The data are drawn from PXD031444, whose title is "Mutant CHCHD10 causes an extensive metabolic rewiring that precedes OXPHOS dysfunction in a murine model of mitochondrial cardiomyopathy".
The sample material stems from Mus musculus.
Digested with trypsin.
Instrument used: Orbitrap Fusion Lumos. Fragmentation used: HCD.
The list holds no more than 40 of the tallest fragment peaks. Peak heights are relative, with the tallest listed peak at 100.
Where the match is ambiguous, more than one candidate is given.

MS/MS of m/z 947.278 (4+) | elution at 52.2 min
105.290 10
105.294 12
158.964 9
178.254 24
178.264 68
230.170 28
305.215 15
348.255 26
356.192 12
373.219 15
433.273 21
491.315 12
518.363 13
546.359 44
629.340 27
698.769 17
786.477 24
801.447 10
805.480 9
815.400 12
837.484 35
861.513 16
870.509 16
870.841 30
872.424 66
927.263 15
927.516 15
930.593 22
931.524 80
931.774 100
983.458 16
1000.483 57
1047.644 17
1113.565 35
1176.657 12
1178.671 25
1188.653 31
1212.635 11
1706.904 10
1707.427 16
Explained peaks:
y(3) 373.219
y(6) 629.340
y(8) 815.400
y(9) 872.424
y(10) 1000.483
y(11) 1113.565
y(12) 1212.635
b(2) 433.273
b(3) 546.359
b(24)++ 1707.427
y(3)-NH3 356.192
y(10)-NH3 983.458
a(1) 348.255
a(3) 518.363
intact tag 305.215
Possible peptides:
1. [+304.2071]-AGIPK[+304.2071]EEVK[+304.2071]EVYM[+15.9949]GNVIQGGEGQAPTR, high
Mods: a TMTpro tag on the N-terminus, a TMTpro tag on K5, a TMTpro tag on K9 and oxidation on M13; Theoretical neutral mass: 3785.0603 Da; Share of listed intensity explained: 37%; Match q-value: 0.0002; Protein: Acetyl-CoA acetyltransferase, mitochondrial (Acat1, Q8QZT1); Location: 76-102; Observed mass: 3785.083 Da